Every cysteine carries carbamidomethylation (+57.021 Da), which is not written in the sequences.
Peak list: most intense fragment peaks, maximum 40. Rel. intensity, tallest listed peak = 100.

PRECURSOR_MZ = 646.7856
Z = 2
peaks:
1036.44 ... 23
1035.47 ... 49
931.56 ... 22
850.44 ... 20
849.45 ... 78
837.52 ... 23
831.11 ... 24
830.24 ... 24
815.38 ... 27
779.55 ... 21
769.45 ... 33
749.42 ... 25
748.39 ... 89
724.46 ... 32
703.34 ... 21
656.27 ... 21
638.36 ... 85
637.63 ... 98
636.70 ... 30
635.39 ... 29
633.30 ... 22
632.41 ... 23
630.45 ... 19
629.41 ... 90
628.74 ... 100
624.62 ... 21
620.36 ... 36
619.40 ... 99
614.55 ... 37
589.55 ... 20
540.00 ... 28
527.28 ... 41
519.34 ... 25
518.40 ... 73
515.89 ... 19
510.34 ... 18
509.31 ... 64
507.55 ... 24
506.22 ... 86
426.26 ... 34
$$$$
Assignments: 426.26 (b3-H2O), 506.22 (y4), 518.40 (y8²⁺), 527.28 (b4-H2O), 619.40 (y5), 620.36 (y5 13C), 637.63 (prec-H2O²⁺), 656.27 (b5-H2O), 748.39 (y6), 749.42 (y6 13C), 769.45 (b6-H2O), 849.45 (y7), 850.44 (y7 13C), 1035.47 (y8), 1036.44 (y8 13C)
Call: EQWTELDEDK
Conf.: 99%
Calculated mass: 1291.5568 Da
Error: -0.1 ppm
Backbone bonds with an ion: 5 of 9
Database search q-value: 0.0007
Neutral mass: 1291.557 Da
Order not fixed by the main ion series: E1-Q2, D7-K10

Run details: The sample originates from Magallana gigas. The sample was digested using trypsin. Expect fragment mass errors of up to 0.5 m/z.